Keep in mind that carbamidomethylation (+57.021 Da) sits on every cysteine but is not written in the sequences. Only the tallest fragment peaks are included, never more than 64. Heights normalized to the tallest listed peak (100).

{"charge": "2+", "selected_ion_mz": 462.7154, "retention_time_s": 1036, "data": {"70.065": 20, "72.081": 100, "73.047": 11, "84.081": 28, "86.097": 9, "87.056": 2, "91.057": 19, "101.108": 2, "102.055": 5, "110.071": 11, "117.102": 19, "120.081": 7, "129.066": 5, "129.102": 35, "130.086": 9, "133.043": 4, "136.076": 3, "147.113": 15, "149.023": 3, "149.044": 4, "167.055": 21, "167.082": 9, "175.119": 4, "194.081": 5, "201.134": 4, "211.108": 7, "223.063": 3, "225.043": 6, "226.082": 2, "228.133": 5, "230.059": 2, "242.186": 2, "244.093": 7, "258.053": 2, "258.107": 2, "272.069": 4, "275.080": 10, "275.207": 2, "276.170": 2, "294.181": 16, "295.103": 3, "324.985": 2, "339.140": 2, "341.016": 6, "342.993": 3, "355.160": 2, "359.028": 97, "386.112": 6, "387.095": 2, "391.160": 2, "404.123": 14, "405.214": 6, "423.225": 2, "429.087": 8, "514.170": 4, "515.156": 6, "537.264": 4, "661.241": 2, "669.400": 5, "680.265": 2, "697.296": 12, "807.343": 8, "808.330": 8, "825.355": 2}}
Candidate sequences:
1. VQCNEFK (confidence 0.99)
Calculated mass: 923.4171 Da
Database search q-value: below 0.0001
Protein match: SPARC_Ca_bdg domain-containing protein (A0A3Q0KSU7)
Residues: 254-260
Precursor neutral mass: 923.416 Da
Annotated peaks: 72.08: imm(V); 84.08: imm(K-NH3); 87.06: imm(N); 101.11: imm(K); 102.06: imm(E); 120.08: imm(F); 129.10: y(1)-H2O; 130.09: y(1)-NH3; 133.04: imm(C(cam)); 147.11: y(1); 211.11: b(2)-NH3; 228.13: b(2); 276.17: y(2)-H2O; 294.18: y(2); 386.11: CNE-H2O internal; 391.16: NEF internal; 404.12: CNE internal; 405.21: y(3)-H2O; 423.23: y(3); 537.26: y(4); 680.27: y(5)-NH3; 697.30: y(5); 807.34: y(6)-H2O; 808.33: y(6)-NH3; 825.36: y(6)

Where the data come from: Biological source: Schistosoma mansoni. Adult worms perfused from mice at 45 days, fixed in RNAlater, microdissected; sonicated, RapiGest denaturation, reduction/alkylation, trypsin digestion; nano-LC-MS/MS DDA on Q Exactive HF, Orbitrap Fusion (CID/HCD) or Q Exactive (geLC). The sample: material: male posterior third (back end); time: adult, 45 days after mouse infection; sex: male. Cleavage enzyme: trypsin.